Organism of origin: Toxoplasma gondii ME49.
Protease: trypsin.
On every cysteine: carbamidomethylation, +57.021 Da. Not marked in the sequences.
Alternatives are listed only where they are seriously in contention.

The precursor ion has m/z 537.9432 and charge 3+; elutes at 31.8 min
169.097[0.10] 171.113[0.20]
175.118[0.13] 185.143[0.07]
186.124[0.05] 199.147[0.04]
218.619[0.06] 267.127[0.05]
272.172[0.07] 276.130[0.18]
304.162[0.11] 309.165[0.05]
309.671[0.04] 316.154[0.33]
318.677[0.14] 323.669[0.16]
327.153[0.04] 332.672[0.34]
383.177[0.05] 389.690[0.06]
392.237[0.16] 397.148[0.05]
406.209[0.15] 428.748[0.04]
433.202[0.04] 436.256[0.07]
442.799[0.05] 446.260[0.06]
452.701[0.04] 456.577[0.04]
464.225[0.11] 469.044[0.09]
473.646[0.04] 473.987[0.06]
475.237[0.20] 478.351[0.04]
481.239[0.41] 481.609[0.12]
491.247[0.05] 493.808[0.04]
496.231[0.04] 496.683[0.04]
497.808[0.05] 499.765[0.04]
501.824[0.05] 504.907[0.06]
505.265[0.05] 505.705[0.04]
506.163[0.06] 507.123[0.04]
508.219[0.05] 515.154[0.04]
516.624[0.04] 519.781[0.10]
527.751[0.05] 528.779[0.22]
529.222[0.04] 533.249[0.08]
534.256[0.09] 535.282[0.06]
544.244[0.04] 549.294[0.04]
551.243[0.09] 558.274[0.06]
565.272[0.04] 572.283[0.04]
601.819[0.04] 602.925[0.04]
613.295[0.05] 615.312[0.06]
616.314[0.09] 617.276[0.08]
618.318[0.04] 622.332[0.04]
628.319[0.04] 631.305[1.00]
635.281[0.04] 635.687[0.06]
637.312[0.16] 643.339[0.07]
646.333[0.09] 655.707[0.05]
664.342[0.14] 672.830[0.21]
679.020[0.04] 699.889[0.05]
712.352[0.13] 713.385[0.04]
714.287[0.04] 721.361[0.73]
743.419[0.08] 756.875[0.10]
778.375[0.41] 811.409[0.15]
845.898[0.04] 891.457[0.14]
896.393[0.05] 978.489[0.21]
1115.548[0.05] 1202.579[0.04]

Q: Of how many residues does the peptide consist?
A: It contains 15 residues.

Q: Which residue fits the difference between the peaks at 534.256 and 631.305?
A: Subtraction gives 97.049, which matches the residue mass of proline (P) (97.053).

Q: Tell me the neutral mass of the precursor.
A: The neutral mass is 1610.808 Da, from (m/z − 1.00728) × 3.

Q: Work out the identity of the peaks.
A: 175.118 is y1 +R, 304.162 is y2 +E, 433.202 is y3 +E, 534.256 is y4 +T, 631.305 is y5 +P, 316.154 is y5++, 778.375 is y6 +F, 389.690 is y6++, 891.457 is y7 +L, 978.489 is y8 +S, 1115.548 is y9 +H, 558.274 is y9++, 1202.579 is y10 +S, 637.312 is y11++ +A, 672.830 is y12++ +A, 756.875 is y14++ +AP, 171.113 is b2 +VA, 721.361 is b8, 613.295 is y5-H2O, 481.239 is y8-NH3++, 712.352 is y13-H2O++, 616.314 is b7-H2O, 169.097 is int. AP, 464.225 is int. PAASH

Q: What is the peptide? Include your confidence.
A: {"VAPAASHSLFPTEER": "99%"}

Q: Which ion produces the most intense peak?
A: m/z 631.305 = y5; the last 5 residues (PTEER), charge 1+.